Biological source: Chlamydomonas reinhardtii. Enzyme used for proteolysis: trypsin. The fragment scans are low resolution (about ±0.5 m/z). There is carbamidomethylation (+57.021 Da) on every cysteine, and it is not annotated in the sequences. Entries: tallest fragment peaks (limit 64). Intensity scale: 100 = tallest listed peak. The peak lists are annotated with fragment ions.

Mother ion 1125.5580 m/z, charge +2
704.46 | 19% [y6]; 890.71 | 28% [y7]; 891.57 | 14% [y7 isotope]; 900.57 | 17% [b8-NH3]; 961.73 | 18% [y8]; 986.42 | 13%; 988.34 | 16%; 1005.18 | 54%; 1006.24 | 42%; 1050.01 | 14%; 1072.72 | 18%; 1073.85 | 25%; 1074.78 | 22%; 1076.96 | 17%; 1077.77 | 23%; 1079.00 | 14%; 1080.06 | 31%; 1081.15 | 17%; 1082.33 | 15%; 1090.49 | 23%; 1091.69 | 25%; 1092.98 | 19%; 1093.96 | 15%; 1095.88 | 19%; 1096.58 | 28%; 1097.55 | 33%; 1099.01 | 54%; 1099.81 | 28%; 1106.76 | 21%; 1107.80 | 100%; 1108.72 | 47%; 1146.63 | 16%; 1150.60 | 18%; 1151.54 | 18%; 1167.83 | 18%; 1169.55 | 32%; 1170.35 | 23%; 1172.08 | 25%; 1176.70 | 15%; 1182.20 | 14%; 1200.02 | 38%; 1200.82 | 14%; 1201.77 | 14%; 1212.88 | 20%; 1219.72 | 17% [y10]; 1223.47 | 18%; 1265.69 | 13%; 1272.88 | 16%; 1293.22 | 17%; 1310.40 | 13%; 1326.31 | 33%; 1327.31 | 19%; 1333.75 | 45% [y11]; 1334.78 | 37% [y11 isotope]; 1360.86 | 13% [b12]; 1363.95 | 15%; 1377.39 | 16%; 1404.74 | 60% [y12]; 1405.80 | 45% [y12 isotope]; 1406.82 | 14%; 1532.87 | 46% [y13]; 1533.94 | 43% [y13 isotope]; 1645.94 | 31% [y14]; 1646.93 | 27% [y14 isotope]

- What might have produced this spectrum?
  ELNTFLQANEEAWMLEIAK (secure)